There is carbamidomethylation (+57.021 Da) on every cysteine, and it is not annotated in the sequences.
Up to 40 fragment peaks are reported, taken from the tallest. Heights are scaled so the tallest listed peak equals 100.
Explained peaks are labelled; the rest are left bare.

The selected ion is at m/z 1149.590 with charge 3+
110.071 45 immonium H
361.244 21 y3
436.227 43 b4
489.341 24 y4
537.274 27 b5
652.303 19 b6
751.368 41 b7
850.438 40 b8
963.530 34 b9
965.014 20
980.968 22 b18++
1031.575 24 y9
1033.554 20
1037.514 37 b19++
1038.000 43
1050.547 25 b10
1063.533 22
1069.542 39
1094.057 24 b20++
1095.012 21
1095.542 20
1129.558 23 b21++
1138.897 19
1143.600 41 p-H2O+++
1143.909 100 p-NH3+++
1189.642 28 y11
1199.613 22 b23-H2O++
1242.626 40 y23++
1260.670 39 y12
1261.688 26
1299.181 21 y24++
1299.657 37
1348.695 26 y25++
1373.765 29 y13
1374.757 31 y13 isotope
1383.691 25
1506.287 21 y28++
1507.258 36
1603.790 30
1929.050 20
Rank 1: LQGHTDVVISTACHPTENIIASAALENDKTIK (90%)
Bonds covered: 14 of 31
Taxon: Homo sapiens
Observed mass: 3445.748 Da

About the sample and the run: The sample was taken from Homo sapiens. Recorded for this sample: extract: whole proteome; method: triplex SILAC (light/medium/heavy), basic reversed-phase fractionation, Q Exactive; silac mix: light lenalidomide 1 uM, medium lenalidomide 10 uM, heavy DMSO; fraction: 09. Proteolytic enzyme: trypsin. Ion dissociation was performed by HCD.